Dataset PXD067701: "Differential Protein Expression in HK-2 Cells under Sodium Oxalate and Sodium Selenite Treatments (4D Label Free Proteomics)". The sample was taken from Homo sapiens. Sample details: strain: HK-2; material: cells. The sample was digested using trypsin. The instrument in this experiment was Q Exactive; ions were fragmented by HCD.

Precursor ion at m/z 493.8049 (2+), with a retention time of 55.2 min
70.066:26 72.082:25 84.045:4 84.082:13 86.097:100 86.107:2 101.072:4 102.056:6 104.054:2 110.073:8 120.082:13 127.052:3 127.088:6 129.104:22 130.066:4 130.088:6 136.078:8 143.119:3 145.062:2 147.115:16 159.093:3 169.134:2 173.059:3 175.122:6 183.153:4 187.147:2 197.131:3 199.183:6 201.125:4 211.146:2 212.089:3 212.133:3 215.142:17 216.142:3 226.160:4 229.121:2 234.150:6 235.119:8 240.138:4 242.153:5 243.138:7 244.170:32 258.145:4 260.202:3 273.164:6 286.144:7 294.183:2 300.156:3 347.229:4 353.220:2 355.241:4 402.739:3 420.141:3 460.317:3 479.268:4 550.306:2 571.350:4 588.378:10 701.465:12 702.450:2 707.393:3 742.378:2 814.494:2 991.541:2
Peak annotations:
m/z 147.115: y1 +K
m/z 234.150: y2 +S
m/z 347.229: y3 +I
m/z 460.317: y4 +I
m/z 588.378: y5 +Q
m/z 701.465: y6 +I
m/z 173.059: b2 +GD
m/z 286.144: b3 +I
m/z 129.104: y1-H2O
m/z 130.088: y1-NH3
m/z 571.350: y5-NH3
m/z 145.062: a2
m/z 258.145: a3
m/z 355.241: IIQ internal
m/z 84.045: Imm-Q-NH3
m/z 84.082: Imm-K-NH3
m/z 86.097: Imm-L/I
m/z 101.072: Imm-Q
Plausible peptides:
1. GDIIQIISK [near certain, 99%]
Modified residues: none; Molecular formula: C44H79N11O14; Calculated monoisotopic mass: 985.5808 Da; Backbone bonds with an ion: 7 of 8; Measured neutral mass: 985.595 Da